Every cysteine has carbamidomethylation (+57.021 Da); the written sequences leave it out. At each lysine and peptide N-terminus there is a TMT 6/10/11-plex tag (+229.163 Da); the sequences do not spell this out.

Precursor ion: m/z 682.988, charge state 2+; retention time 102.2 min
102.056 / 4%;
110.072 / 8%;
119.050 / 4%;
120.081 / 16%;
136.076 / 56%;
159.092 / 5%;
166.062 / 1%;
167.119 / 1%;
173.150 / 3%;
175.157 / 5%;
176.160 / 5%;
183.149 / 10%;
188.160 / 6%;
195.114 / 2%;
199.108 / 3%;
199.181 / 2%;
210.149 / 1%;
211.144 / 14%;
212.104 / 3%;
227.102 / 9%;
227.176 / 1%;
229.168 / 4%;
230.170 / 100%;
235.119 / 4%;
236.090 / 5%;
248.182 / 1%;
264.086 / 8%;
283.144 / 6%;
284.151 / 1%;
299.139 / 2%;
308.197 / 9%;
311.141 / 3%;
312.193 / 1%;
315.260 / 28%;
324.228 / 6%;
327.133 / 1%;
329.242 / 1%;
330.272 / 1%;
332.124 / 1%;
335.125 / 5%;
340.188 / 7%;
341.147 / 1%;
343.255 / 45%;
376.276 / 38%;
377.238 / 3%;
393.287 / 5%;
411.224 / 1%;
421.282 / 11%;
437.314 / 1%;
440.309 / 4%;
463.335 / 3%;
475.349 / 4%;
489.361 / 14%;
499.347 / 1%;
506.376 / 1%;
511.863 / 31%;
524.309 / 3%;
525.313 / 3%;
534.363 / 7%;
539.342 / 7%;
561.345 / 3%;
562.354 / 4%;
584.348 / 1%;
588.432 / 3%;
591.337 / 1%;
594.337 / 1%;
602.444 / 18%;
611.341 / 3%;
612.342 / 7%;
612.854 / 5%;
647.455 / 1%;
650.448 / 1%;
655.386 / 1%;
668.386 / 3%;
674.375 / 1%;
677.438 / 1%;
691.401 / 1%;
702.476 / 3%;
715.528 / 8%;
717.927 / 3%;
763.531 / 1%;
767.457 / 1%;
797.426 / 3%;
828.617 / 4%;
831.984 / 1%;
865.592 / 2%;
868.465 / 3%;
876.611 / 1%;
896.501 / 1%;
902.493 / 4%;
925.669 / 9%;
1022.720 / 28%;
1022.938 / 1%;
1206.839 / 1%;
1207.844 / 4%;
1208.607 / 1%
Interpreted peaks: 230.170 intact tag; 308.197 internal PPL; 315.260 a1; 324.228 internal PLI; 343.255 b1; 376.276 y1; 421.282 internal PPLI; 437.314 internal PLIL; 440.309 b2; 463.335 y6++; 489.361 y2; 511.863 y7++; 534.363 internal PPLIL; 602.444 y3; 647.455 internal PPLILL; 650.448 b4; 715.528 y4; 763.531 b5; 828.617 y5; 876.611 b6; 925.669 y6; 1022.720 y7
Match: LPPLILLK, probability 99%
Modified residues: only the fixed ones
Calculated mass: 1363.9572 Da
Matched intensity: 55%
Bond coverage: 7 of 7
Source protein: Serpin domain-containing protein (SERPINF2, A0ABI8AJH7)
Position in protein: 52-59
Measured neutral mass: 1363.961 Da

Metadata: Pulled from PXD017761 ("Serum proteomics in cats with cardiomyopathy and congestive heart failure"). The biological source of the sample is Felis catus. The protein sample was treated with trypsin for digestion. MS instrument: Q Exactive.